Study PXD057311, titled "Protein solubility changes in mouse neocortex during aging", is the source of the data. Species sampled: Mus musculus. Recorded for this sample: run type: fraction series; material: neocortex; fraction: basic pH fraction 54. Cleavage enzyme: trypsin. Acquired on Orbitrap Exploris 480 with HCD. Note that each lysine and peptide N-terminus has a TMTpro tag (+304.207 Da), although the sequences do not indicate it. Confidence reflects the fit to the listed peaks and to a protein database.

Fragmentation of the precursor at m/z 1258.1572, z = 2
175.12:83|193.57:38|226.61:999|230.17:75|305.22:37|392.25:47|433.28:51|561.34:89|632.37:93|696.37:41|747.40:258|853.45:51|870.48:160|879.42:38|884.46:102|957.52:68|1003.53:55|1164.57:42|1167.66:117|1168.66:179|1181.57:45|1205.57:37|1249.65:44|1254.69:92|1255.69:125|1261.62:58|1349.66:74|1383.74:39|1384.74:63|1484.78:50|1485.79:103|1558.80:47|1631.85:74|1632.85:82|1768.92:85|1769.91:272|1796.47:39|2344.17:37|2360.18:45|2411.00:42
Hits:
1. GAQADHFTESPLSPGSQVQVR	99%
Mods: only the fixed ones; Formula: C102[13C]7H172N30[15N]2O36; Precursor error: +8.4 ppm; Explained intensity: 46%; Measured neutral mass: 2514.300 Da
Interpreted peaks: 747.40 = b5, 870.48 = y8, 1255.69 = y12 isotope, 1167.66 = y11, 884.46 = b6, 632.37 = b4, 1254.69 = y12, 561.34 = b3, 1768.92 = y16, 175.12 = y1, 1632.85 = y15 isotope, 1631.85 = y15, 957.52 = y9, 1384.74 = y13 isotope, 1261.62 = b9, 853.45 = y8-NH3, 433.28 = b2, 1484.78 = y14, 1558.80 = b12, 1249.65 = p-NH3++, 1383.74 = y13, 305.22 = tag ion